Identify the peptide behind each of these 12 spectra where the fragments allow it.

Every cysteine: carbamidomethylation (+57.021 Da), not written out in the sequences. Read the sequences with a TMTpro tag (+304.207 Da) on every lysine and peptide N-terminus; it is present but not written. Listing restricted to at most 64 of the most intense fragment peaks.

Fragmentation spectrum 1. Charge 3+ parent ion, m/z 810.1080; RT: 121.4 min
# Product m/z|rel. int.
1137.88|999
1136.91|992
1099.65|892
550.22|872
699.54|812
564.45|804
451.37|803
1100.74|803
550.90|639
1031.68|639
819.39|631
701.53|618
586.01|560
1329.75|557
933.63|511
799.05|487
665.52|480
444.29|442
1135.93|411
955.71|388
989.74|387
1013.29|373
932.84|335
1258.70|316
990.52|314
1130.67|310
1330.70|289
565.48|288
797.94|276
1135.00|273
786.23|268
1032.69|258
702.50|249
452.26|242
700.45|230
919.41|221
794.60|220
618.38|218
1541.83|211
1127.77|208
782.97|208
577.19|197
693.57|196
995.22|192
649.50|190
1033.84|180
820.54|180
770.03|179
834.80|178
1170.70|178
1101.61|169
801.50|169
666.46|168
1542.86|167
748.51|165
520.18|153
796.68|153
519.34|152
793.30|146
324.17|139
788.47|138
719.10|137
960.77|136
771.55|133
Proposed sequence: unidentified

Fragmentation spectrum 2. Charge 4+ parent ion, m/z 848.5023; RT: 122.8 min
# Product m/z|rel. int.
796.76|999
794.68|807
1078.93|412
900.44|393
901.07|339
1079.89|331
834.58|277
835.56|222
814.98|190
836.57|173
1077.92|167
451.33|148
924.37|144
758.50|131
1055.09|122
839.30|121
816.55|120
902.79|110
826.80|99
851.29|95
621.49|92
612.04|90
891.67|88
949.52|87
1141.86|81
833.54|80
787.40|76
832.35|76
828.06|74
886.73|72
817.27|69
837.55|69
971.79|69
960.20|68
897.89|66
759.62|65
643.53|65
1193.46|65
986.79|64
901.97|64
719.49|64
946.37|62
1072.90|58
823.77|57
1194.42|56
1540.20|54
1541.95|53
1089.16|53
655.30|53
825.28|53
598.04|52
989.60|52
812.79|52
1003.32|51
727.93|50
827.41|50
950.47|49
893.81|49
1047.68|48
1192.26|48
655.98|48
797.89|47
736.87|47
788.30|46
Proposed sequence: EKENLSYDLVPLKN(+0.98)GGVGIK (prob. 95%)
Calculated mass: 3389.9916 Da | Precursor mass error: -3.4 ppm | Source protein: Heat shock protein 105 kDa (HSPH1, Q92598) | Residues: 83-102 | Residues the ladder does not order: E1-N4, S6-Y7, P11-K13, G15-V17, G18-I19
Interpreted peaks: 451.33 y1; 621.49 y3; 834.58 y6; 949.52 y7; 796.76 y10(2+); 902.79 y12(2+); 960.20 y13(2+); 1141.86 y16(2+); 612.04 b5(2+); 794.68 b8(2+); 851.29 b9(2+); 900.44 b10(2+); 814.98 b13(3+); 924.37 b17(3+); 816.55 y6-18; 891.67 b10-18(2+) or b16(3+); 950.47 y7 iso1

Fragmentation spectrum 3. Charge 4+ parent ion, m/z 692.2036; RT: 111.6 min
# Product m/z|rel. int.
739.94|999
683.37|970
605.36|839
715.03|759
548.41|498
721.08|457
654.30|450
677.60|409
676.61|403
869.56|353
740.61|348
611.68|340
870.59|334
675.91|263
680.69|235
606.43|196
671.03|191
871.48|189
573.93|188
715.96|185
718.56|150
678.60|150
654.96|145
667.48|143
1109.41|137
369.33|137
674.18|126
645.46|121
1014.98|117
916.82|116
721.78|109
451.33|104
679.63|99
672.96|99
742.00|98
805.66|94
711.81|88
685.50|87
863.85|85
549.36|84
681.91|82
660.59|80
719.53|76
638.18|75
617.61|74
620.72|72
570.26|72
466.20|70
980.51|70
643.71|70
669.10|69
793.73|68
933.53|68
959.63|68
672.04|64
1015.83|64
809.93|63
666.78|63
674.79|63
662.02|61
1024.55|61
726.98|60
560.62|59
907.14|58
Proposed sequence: KPEKPLILQSLGPK picked at isotope +1 (prob. 99%)
Calculated mass: 2763.7732 Da | Source protein: CD2-associated protein (CD2AP, Q9Y5K6) | Residues: 240-253 | Residues the ladder does not order: P2-K4, P5-I7
Interpreted peaks: 451.33 y1; 548.41 y2; 605.36 y3; 718.56 y4; 805.66 y5; 933.53 y6; 685.50 y10(2+); 1014.98 y13(2+); 369.33 b1(2+); 573.93 b7(3+); 916.82 b8(2+); 611.68 b8(3+); 654.30 b9(3+); 683.37 b10(3+); 721.08 b11(3+); 1109.41 b12(2+); 739.94 b12(3+); 549.36 y2 iso1; 606.43 y3 iso1; 719.53 y4 iso1

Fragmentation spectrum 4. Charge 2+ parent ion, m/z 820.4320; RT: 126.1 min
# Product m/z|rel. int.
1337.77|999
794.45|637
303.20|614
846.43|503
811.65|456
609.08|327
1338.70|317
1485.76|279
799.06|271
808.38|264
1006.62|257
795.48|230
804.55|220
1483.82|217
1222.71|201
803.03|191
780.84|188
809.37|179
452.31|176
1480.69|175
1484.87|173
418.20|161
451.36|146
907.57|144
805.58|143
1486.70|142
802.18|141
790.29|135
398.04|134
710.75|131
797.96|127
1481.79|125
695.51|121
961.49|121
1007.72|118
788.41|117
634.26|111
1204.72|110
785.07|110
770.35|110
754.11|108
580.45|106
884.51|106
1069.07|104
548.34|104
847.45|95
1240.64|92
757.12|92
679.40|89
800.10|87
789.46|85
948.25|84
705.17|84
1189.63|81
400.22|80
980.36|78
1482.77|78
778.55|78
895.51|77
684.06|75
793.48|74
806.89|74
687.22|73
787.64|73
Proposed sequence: FQVDLVSEN(+0.98)AGR (prob. 99%)
Calculated mass: 1638.8538 Da | Precursor mass error: -2.6 ppm | Source protein: Solute carrier family 12 member 2 (SLC12A2, P55011) | Residues: 81-92 | Residues the ladder does not order: S7-E8, A10-R12
Interpreted peaks: 303.20 y3; 418.20 y4; 634.26 y6; 846.43 y8; 961.49 y9; 452.31 b1; 580.45 b2; 679.40 b3; 794.45 b4; 907.57 b5; 1006.62 b6; 1222.71 b8; 1337.77 b9; 400.22 y4-18; 1204.72 b8-18; 811.65 p-18(2+); 795.48 b4 iso1; 847.45 y8 iso1; 1007.72 b6 iso1; 1338.70 b9 iso1

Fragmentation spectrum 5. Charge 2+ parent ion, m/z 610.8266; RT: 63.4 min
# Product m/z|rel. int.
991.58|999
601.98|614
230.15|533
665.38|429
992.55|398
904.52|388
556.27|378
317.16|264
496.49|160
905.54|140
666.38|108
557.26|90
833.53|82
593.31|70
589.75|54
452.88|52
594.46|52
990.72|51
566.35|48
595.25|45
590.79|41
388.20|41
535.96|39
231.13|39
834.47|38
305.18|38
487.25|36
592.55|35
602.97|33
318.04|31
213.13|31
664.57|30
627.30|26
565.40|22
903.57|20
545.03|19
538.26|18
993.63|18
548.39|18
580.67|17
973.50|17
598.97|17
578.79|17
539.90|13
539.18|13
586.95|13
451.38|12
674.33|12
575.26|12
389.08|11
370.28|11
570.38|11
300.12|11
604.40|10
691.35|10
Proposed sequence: TSTAPAASPN (prob. 99%)
Calculated mass: 1219.6369 Da | Precursor mass error: +1.4 ppm | Source protein: Pyruvate carboxylase, mitochondrial (PC, P11498) | Residues: 19-28 | Residues the ladder does not order: T1-T3, P5-A6, P9-N10
Interpreted peaks: 230.15 y2; 317.16 y3; 388.20 y4; 556.27 y6; 627.30 y7; 665.38 b4; 833.53 b6; 904.52 b7; 991.58 b8; 213.13 y2-17; 566.35 a3; 601.98 p-18(2+); 389.08 y4 iso1; 557.26 y6 iso1; 666.38 b4 iso1; 834.47 b6 iso1; 905.54 b7 iso1; 992.55 b8 iso1

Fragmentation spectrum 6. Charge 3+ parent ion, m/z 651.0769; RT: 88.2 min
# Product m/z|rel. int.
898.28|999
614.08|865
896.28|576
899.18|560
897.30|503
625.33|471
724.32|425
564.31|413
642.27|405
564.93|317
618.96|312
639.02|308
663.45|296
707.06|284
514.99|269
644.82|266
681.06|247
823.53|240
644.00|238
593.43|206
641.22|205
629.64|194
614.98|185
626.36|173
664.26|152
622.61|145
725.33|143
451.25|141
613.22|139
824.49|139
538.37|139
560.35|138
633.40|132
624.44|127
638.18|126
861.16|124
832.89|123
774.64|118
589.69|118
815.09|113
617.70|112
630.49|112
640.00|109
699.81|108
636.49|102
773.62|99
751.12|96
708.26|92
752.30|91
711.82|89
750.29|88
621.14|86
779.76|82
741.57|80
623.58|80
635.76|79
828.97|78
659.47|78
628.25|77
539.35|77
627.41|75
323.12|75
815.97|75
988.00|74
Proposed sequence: KQYVVVSSK picked at isotope +1 (prob. 99%)
Calculated mass: 1949.2131 Da | Source protein: Rho-associated protein kinase 1 (ROCK1, Q13464) | Residues: 1140-1148 | Residues the ladder does not order: K1-Y3
Interpreted peaks: 451.25 y1; 538.37 y2; 625.33 y3; 724.32 y4; 823.53 y5; 514.99 b3(2+); 564.31 b4(2+); 614.08 b5(2+); 663.45 b6(2+); 707.06 b7(2+); 741.57 b8-18(2+); 644.82 p-18(3+); 626.36 y3 iso1; 725.33 y4 iso1; 824.49 y5 iso1

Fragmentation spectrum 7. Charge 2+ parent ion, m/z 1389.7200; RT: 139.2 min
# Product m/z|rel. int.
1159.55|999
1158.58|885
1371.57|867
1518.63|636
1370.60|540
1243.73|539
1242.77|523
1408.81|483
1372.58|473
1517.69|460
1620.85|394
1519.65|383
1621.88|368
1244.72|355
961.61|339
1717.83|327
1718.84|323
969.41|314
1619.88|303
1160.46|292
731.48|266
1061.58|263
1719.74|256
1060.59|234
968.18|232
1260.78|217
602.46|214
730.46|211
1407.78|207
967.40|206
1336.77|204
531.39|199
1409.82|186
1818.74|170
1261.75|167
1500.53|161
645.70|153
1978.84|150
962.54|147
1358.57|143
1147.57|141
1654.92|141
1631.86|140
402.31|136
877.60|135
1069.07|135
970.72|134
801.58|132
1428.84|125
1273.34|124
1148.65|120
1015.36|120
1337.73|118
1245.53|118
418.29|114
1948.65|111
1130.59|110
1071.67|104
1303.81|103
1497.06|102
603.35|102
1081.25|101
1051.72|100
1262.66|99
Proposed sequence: LIAQACVSIFPDSGHFNVDNIR picked at isotope +1 (prob. 65%) / LIAQACVSIFPDSGHFN(+0.98)VDNIR (prob. 15%) / LIAQ(+0.98)ACVSIFPDSGHFNVDNIR (prob. 10%)
Source protein: T-complex protein 1 subunit theta (CCT8, P50990) | Residues: 182-203
Interpreted peaks (first sequence): 402.31 y3; 877.60 y7; 1071.67 y9; 1158.58 y10; 1370.60 y12; 1517.69 y13; 1717.83 y15; 418.29 b1; 531.39 b2; 602.46 b3; 801.58 b5; 961.61 b6; 1060.59 b7; 1147.57 b8; 1260.78 b9; 1407.78 b10; 1619.88 b12; 1130.59 b8-17; 1242.77 b9-18; 1243.73 b9-17; 730.46 b4 or y6; 603.35 b3 iso1; 962.54 b6 iso1; 1148.65 b8 iso1; 1244.72 b9-17 iso1; 1261.75 b9 iso1; 1718.84 y15 iso1

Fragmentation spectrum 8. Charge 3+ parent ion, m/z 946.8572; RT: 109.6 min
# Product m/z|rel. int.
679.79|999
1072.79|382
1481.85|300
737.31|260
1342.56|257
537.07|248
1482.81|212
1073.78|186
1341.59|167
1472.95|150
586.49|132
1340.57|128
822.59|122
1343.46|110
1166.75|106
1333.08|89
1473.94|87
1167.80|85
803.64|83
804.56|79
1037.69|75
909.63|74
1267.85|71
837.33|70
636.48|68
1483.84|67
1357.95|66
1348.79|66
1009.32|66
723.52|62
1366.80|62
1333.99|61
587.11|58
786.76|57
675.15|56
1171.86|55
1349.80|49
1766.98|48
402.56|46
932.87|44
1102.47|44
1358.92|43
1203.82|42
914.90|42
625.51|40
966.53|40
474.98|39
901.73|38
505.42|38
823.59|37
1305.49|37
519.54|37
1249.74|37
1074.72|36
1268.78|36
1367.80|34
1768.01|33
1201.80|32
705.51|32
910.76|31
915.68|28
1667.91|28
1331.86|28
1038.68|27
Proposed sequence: SLMSVSGAETVN(+0.98)GEVPATPVKR (prob. 98%)
Calculated mass: 2837.5454 Da | Precursor mass error: +1.5 ppm | Source protein: RELT-like protein 1 (RELL1, Q8IUW5) | Residues: 244-265 | Residues the ladder does not order: S1-L2, G13-E14, P16-T18, P19-K21
Interpreted peaks: 803.64 y4; 402.56 y4(2+); 1072.79 y7; 537.07 y7(2+); 1171.86 y8; 586.49 y8(2+); 1357.95 y10; 679.79 y10(2+); 1472.95 y11; 737.31 y11(2+); 837.33 y13(2+); 901.73 y14(2+); 1009.32 y17(2+); 1102.47 y19(2+); 505.42 b2; 636.48 b3; 723.52 b4; 822.59 b5; 909.63 b6; 966.53 b7; 1037.69 b8; 1166.75 b9; 1267.85 b10; 1366.80 b11; 1481.85 b12; 1667.91 b14; 1766.98 b15; 1333.08 b21(2+); 705.51 b4-18; 1249.74 b10-18; 1348.79 b11-18; 675.15 b11-18(2+); 823.59 b5 iso1; 910.76 b6 iso1; 1038.68 b8 iso1; 1073.78 y7 iso1; 1268.78 b10 iso1; 1349.80 b11-18 iso1; 1358.92 y10 iso1; 1367.80 b11 iso1; 1473.94 y11 iso1; 1482.81 b12 iso1; 1768.01 b15 iso1

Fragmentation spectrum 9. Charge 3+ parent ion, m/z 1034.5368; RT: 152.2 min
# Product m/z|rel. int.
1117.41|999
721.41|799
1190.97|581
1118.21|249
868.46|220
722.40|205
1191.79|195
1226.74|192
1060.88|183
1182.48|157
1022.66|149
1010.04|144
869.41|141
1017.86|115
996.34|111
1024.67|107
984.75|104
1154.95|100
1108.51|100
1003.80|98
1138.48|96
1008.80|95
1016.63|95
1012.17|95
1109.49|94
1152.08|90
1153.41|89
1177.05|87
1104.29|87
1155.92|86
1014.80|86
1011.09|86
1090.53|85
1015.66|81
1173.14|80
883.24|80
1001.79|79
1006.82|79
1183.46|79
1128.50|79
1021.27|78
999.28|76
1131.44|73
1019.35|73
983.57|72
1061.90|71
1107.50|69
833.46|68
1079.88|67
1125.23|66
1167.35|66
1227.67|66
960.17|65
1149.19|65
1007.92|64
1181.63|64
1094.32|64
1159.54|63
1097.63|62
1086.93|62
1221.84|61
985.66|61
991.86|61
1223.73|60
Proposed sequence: SYAMQVNQPLQTVLNQLFPGYGN(+0.98)GR picked at isotope +1 (prob. 70%)
Interpreted peaks: 721.41 y7; 868.46 y8; 1223.73 y11; 984.75 b6; 1226.74 b8; 883.24 b13(2+); 1060.88 b16(2+); 1117.41 b17(2+); 1190.97 b18(2+); 722.40 y7 iso1; 869.41 y8 iso1; 985.66 b6 iso1; 1227.67 b8 iso1

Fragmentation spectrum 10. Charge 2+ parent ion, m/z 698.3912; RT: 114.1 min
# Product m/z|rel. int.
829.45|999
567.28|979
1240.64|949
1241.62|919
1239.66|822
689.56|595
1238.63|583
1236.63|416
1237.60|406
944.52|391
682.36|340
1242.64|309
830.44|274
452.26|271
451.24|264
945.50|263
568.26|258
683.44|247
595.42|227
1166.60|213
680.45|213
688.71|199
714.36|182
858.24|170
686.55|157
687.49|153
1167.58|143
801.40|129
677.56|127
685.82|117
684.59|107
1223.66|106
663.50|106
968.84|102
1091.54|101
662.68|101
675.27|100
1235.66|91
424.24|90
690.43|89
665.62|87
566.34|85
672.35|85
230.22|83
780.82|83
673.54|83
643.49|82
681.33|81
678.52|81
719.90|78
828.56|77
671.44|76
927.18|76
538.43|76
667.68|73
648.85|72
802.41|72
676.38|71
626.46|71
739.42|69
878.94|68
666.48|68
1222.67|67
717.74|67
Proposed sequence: FN(+0.98)FSGSK (prob. 99%)
Calculated mass: 1394.7691 Da | Precursor mass error: -0.9 ppm | Source protein: Neuroblast differentiation-associated protein AHNAK (AHNAK, Q09666) | Residues: 3357-3363 | Residues the ladder does not order: none
Interpreted peaks: 451.24 y1; 538.43 y2; 595.42 y3; 682.36 y4; 829.45 y5; 944.52 y6; 452.26 b1; 567.28 b2; 714.36 b3; 801.40 b4; 424.24 a1; 689.56 p-18(2+); 568.26 b2 iso1; 802.41 b4 iso1; 830.44 y5 iso1

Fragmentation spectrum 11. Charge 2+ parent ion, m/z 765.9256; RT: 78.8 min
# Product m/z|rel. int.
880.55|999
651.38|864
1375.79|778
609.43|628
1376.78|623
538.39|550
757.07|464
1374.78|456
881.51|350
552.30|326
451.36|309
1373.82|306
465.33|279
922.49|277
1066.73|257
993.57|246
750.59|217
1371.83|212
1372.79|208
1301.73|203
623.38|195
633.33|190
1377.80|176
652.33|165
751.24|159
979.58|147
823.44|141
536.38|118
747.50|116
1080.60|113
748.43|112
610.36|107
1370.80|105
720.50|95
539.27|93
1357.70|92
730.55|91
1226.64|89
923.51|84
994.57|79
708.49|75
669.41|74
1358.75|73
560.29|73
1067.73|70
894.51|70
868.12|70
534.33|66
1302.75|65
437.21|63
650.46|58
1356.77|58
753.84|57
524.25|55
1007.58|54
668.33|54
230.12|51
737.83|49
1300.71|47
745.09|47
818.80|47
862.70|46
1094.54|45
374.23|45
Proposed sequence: CSVN(+0.98)GVASK (prob. 95%)
Calculated mass: 1529.8369 Da | Precursor mass error: -0.1 ppm | Source protein: Methylcrotonoyl-CoA carboxylase subunit alpha, mitochondrial (MCCC1, Q96RQ3) | Residues: 600-608 | Residues the ladder does not order: N4-G5
Interpreted peaks: 451.36 y1; 538.39 y2; 609.43 y3; 708.49 y4; 880.55 y6; 979.58 y7; 1066.73 y8; 465.33 b1; 552.30 b2; 651.38 b3; 823.44 b5; 922.49 b6; 993.57 b7; 1080.60 b8; 747.50 y5-18; 374.23 y5-18(2+); 534.33 b2-18; 633.33 b3-18; 437.21 a1; 524.25 a2; 623.38 a3; 894.51 a6; 757.07 p-18(2+); 539.27 y2 iso1; 610.36 y3 iso1; 652.33 b3 iso1; 881.51 y6 iso1; 923.51 b6 iso1; 994.57 b7 iso1; 1067.73 y8 iso1

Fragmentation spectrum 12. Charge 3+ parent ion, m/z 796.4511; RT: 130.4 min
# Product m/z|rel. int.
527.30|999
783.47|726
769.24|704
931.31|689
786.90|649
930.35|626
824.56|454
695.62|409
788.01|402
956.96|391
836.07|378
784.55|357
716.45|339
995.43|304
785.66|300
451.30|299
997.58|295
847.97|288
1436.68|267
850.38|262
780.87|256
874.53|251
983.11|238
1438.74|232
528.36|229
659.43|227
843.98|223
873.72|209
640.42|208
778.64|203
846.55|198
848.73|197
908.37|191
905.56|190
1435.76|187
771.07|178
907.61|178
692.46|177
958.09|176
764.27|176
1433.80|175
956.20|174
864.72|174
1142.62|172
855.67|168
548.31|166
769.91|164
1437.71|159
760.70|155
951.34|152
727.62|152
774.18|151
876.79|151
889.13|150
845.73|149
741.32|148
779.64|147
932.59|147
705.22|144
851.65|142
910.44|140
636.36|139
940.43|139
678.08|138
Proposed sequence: LQIGPPSPGEAQ(+0.98)GPLLPSPAR (prob. 45%) / LQIGPPSPGEAQGPLLPSPAR picked at isotope +1 (prob. 40%)
Source protein: Nck-associated protein 5-like (NCKAP5L, Q9HCH0) | Residues: 434-454
Interpreted peaks (first sequence): 527.30 y5; 640.42 y6; 850.38 y8; 907.61 y9; 695.62 y14(2+); 659.43 b3; 716.45 b4; 910.44 b6; 997.58 b7; 741.32 b12(2+); 769.24 b13(2+); 874.53 b15(2+); 931.31 b16(2+)

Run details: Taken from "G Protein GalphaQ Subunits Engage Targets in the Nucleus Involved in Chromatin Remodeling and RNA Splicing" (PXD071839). Source organism: Homo sapiens. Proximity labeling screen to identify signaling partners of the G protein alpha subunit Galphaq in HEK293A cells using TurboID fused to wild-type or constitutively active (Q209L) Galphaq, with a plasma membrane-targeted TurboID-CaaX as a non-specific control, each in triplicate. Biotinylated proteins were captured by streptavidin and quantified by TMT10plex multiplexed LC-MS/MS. Biotin labeling (500 µM, 1 h), streptavidin pulldown, on-bead trypsin digestion, TMT10plex labeling, high-pH reversed-phase fractionation into 8 fractions; nano-LC C18 on Orbitrap Fusion with multinotch SPS-MS3; Proteome Discoverer 2.4. The sample: strain: HEK293A; material: cells; extract: streptavidin pulldown of biotinylated proteins; multiplexed conditions: Galphaq(Q209L)-TurboID, Galphaq(wild type)-TurboID, TurboID-CaaX control. For digestion, trypsin was used. Spectra were acquired by CID fragmentation; the instrument was Orbitrap Fusion. Expect fragment mass errors of up to 0.5 m/z.